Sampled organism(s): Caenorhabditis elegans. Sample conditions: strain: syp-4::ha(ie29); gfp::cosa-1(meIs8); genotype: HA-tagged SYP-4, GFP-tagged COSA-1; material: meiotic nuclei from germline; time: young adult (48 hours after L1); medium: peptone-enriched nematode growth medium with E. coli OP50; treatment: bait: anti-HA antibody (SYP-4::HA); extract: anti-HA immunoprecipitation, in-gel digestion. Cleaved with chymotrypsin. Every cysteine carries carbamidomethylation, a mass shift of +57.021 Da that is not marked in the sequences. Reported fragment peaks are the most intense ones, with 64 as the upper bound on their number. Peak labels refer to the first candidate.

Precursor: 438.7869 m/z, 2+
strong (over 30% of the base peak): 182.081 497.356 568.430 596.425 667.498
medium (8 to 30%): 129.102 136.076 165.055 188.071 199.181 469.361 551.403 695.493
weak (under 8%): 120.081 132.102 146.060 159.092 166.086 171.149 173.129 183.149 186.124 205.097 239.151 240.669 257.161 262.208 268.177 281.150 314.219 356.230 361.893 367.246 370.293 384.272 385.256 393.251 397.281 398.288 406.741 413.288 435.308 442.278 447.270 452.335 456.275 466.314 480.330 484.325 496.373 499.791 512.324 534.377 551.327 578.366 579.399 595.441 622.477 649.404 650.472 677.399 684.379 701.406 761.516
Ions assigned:
y(1) +Y	182.08
y(2) +V	281.15
b(3) +KRL	398.29
b(4) +V	497.36
b(5) +V	596.43
b(6) +V	695.49
b(2)-NH3	268.18
b(4)-NH3	480.33
b(4)-NH3^2	240.67
b(5)-NH3	579.40
a(3)	370.29
a(4)	469.36
a(5)	568.43
a(6)	667.50
immonium Y	136.08
Sequence: KRLVVVY
Reliability: near certain
Mods: none; Theoretical neutral mass: 875.5593 Da; Precursor mass error: -0.0 ppm; Share of listed intensity explained: 64%; Backbone bonds with an ion: 4 of 6; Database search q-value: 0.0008; Stretches of unproven order: K1-L3